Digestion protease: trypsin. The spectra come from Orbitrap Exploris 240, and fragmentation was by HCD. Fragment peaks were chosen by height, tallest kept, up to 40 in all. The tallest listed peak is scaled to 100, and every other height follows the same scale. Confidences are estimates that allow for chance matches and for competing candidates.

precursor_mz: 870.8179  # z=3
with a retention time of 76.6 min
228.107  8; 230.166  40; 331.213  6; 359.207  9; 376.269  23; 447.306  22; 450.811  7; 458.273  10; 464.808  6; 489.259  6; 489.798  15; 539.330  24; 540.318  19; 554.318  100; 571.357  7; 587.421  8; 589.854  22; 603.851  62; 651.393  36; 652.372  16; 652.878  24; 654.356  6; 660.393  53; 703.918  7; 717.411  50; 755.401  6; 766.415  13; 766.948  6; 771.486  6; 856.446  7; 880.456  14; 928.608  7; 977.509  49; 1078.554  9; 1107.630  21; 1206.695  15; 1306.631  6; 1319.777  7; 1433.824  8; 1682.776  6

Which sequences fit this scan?
[+229.1629]-K[+229.1629]VYEEVLNVTPNDGFAK[+229.1629]
Posterior probability: 0.99

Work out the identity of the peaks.
376.269 (y1); 447.306 (y2); 651.393 (y4); 766.415 (y5); 880.456 (y6); 977.509 (y7); 489.259 (y7^2); 1078.554 (y8); 587.421 (b1); 489.798 (b4^2); 1107.630 (b5); 554.318 (b5^2); 1206.695 (b6); 603.851 (b6^2); 1319.777 (b7); 660.393 (b7^2); 1433.824 (b8); 717.411 (b8^2); 766.948 (b9^2); 230.166 (whole tag)

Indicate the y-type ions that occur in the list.
y1, y2, y4, y5, y6, y7 and y8.

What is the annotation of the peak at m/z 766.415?
The ion at m/z 766.415 is y5, corresponding to the last 5 residues (DGFAK), charge 1+.

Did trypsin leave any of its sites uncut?
Cleavage did not occur after K1; the total is 1.